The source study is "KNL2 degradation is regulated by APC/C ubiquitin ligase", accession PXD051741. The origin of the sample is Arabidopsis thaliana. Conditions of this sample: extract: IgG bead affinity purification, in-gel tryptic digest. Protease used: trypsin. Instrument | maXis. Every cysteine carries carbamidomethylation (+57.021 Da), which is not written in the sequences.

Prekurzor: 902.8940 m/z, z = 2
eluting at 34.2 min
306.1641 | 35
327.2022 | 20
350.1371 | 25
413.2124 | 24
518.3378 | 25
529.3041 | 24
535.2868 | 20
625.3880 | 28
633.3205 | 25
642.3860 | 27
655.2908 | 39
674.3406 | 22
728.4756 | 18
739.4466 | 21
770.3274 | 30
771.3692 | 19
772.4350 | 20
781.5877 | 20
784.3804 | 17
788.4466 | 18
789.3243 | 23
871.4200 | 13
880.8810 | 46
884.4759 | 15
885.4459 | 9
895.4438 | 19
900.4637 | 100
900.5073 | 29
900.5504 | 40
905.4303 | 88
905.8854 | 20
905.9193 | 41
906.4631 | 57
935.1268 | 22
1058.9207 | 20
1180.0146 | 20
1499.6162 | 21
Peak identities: 306.1641 is y2 | 655.2908 is y5 | 770.3274 is y6 | 771.3692 is b7 | 1499.6162 is b13
Hits:
1. VREEAADTYDSFDMR	0.90
Modifications: none
Chemical formula: C75H113N21O29S
Precursor mass error: +0.0 ppm
Intensity explained: 14%
Cleavages seen: 4 of 14
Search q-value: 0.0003
Neutral mass: 1803.773 Da
Order taken from the database: V1-D7, T8-Y9, S11-D13, M14-R15